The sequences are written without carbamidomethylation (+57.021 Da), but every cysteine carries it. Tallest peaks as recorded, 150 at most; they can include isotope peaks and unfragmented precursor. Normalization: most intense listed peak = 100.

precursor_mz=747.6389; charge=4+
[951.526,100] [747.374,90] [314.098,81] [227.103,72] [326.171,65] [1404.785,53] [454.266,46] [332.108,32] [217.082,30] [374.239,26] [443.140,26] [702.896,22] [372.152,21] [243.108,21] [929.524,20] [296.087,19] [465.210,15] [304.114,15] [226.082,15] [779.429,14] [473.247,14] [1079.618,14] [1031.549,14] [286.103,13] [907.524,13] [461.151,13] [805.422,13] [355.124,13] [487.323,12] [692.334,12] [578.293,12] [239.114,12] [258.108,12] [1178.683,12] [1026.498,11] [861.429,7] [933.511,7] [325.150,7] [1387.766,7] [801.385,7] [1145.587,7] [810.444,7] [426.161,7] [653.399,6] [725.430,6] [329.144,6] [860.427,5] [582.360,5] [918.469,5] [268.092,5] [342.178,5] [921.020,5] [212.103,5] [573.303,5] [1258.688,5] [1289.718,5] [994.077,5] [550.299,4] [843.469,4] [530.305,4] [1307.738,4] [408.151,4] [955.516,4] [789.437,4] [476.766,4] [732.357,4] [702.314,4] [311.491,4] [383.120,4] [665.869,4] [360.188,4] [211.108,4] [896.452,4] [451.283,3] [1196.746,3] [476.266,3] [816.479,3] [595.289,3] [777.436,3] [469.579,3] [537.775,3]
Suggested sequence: (ac)-SDSEVNQEAKPEVKPEVKPETHINLK
Chance of being right: 0.90
Also possible: none
PTMs: acetylation on the N-terminus
Molecular formula: C129H211N35O46
Monoisotopic mass: 2986.5247 Da
Precursor mass error: +0.6 ppm
Cleavages seen: 12 of 25
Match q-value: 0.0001
Protein's organism: Saccharomyces cerevisiae
Precursor neutral mass: 2986.526 Da
Order not fixed by the main ion series: S1-S3, V5-K10, P11-E12, V13-K14, P19-E20, T21-H22, N24-K26
Matched peaks:
mz,ion
217.082,a2
227.103,internal PE
239.114,internal TH
243.108,internal NQ
258.108,internal QE
304.114,a3
314.098,b3-H2O
326.171,internal PEV
329.144,internal QEA
332.108,b3
342.178,internal VNQ
372.152,internal NQE
374.239,y3
443.140,b4-H2O
454.266,internal KPEV
461.151,b4
465.210,internal PETH
476.266,y8²⁺
476.766,y8²⁺ isotope
487.323,y4
578.293,internal PETHI
692.334,internal PETHIN
702.896,y12²⁺
725.430,y6
816.479,y14²⁺
929.524,y16²⁺
933.511,y8-H2O
951.526,y8
1079.618,y9
1178.683,y10
1289.718,y11-H2O
1307.738,y11
1387.766,y12-NH3
1404.785,y12

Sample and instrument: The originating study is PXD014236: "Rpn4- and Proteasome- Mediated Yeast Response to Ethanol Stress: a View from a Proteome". The biological material was derived from Saccharomyces cerevisiae. Recorded for this sample: medium: YPD. Enzymatic digestion was performed using trypsin. Note that the instrument was Q Exactive HF.